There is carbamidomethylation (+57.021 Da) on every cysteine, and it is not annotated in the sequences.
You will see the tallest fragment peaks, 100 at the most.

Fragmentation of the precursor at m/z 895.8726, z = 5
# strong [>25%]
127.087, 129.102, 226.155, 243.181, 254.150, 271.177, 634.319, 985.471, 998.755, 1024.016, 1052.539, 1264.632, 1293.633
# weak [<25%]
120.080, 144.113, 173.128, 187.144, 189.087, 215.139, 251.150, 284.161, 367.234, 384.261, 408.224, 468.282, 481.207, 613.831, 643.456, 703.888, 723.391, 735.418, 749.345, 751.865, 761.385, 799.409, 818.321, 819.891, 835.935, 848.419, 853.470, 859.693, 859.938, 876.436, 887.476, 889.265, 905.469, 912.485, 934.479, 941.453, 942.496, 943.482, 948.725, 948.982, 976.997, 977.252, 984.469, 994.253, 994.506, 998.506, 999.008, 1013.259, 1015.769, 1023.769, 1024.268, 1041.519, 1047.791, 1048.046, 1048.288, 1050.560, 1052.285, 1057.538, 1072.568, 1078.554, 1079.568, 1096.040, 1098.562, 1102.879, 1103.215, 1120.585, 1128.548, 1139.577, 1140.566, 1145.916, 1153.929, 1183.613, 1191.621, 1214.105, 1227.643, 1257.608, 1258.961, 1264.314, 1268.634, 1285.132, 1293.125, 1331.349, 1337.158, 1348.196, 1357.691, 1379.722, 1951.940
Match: (+43.01)-KVLTSLGDAIKHLDDLKGTFAQLSELHCDKLHVDPENFK - fairly confident
Elemental formula: C198H316N54O62S | Calculated mass: 4474.2955 Da | Mass error: +7.0 ppm | Source protein: Hemoglobin subunit gamma-2 (HBG2, P69892) | Neutral mass: 4474.327 Da
Identified fragments: 408.224: y3, 634.319: y5, 749.345: y6, 848.419: y7, 985.471: y8, 1098.562: y9, 613.831: y10^2, 819.891: y13^2, 876.436: y14^2, 984.469: y16^2, 1140.566: y19^2, 1214.105: y20^2, 1264.632: y21^2, 1293.125: y22^2, 1102.879: y28^3, 1264.314: y33^3, 271.177: b2, 384.261: b3, 129.102: y1-18, 1096.040: y18-18^2, 254.150: b2-17, 127.087: b2-18^2, 367.234: b3-17, 468.282: b4-17, 144.113: a1, 243.181: a2, 481.207: HLDD internal, 120.080: immonium F, 1103.215: y28^3 iso1, 1293.633: y22^2 iso1

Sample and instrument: This one is from Homo sapiens. The enzyme used for digestion was trypsin. Acquired with HCD fragmentation.